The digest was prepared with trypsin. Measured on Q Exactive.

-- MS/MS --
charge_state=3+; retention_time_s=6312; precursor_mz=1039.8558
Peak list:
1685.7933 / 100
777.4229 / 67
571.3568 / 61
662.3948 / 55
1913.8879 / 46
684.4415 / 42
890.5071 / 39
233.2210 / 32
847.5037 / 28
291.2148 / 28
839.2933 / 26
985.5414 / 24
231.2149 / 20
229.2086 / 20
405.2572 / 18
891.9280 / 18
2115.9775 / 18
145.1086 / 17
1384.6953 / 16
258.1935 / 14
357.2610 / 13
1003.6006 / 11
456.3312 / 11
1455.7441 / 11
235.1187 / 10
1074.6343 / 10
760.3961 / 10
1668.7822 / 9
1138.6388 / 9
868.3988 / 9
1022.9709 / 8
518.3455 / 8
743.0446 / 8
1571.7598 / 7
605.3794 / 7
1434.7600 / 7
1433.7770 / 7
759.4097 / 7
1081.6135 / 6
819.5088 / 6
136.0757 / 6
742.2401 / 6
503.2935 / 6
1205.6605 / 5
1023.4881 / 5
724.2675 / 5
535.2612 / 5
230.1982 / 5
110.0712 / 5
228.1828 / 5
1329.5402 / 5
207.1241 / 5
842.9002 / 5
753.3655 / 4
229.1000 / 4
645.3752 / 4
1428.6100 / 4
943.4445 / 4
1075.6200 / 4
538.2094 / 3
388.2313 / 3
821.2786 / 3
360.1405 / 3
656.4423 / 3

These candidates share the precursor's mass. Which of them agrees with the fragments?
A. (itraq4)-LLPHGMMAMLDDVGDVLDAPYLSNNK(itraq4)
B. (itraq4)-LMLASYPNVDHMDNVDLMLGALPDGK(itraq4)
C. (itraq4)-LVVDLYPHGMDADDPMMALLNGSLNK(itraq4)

C: (itraq4)-LVVDLYPHGMDADDPMMALLNGSLNK(itraq4). b and y ions that find a matching peak: 4 for A, 2 for B and 20 for C.

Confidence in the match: firm, 99%
Interpreted peaks: b14 (1685.7933) | b4 (571.3568) | y5 (662.3948) | b16 (1913.8879) | b5 (684.4415) | b6 (847.5037) | y1 (291.2148) | y2 (405.2572) | b15++ (891.9280) | b18 (2115.9775) | whole tag (145.1086) | b11 (1384.6953) | b1 (258.1935) | b2 (357.2610) | b3 (456.3312) | b12 (1455.7441) | PH internal (235.1187) | b9 (1138.6388) | b17++ (1022.9709) | y3 (518.3455) | y4 (605.3794) | y6-NH3 (759.4097) | b8 (1081.6135) | a6 (819.5088) | imm Y (136.0757) | a1 (230.1982) | imm H (110.0712) | PH-CO internal (207.1241) | PM internal (229.1000) | y5-NH3 (645.3752) | PHGMD internal (538.2094) | y2-NH3 (388.2313) | PMM internal (360.1405) | a5 (656.4423)